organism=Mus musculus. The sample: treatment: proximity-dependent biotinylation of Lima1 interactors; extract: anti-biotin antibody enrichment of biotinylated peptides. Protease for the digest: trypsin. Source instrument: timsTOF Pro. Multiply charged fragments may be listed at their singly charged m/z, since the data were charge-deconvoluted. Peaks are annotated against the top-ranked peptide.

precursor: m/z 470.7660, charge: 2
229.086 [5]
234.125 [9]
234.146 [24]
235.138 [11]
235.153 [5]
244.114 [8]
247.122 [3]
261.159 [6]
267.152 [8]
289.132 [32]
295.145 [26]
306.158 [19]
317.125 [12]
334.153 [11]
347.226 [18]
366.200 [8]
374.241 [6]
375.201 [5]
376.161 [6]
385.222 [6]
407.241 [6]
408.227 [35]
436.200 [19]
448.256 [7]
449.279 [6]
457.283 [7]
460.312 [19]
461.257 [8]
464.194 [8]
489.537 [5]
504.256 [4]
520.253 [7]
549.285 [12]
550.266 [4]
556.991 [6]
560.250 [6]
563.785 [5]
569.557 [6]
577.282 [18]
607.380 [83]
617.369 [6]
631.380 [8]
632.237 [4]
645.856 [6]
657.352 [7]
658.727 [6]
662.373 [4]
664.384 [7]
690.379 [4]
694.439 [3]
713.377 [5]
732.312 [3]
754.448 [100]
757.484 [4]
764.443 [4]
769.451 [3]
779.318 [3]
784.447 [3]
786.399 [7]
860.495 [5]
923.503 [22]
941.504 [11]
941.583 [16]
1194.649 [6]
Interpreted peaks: 234.146 y2, 306.158 a2, 334.153 b2, 347.226 y3, 374.241 internal FLI, 408.227 internal FFL, 460.312 y4, 607.380 y5, 754.448 y6
Sequences that fit:
- WFFLISK (confidence 85%)
- WFFLLSK (confidence 15%)
Modified residues: none
Matched intensity: 42%
Measured neutral mass: 939.517 Da
Residues the ladder does not order: S6-K7